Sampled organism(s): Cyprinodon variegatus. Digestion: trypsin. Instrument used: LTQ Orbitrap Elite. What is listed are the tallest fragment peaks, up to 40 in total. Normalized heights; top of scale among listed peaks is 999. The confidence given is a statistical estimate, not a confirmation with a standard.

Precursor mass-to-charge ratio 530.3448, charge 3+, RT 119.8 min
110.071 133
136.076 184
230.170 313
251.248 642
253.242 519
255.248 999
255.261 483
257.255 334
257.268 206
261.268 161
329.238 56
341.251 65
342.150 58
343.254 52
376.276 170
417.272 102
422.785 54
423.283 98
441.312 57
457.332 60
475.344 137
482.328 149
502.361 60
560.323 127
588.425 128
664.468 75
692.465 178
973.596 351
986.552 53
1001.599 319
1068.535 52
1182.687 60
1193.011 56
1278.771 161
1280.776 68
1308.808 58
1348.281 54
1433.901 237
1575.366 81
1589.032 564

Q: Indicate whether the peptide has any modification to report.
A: Yes, the peptide bears a TMT 6/10/11-plex tag on the N-terminus and a TMT 6/10/11-plex tag on K9.

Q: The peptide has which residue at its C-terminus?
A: Lysine [K].

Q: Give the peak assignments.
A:
376.276	y(1)
475.344	y(2)
588.425	y(3)
343.254	b(1)
1001.599	b(6)
457.332	y(2)-H2O
482.328	b(2)-NH3
692.465	b(4)-NH3
973.596	a(6)
136.076	immonium Y
230.170	intact tag

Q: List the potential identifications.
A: {"[TMT6plex]-LRPLYELVK[TMT6plex]": 0.95}

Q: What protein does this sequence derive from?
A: Complement component C7 (A0A3Q2E5W8), residues 353 to 361.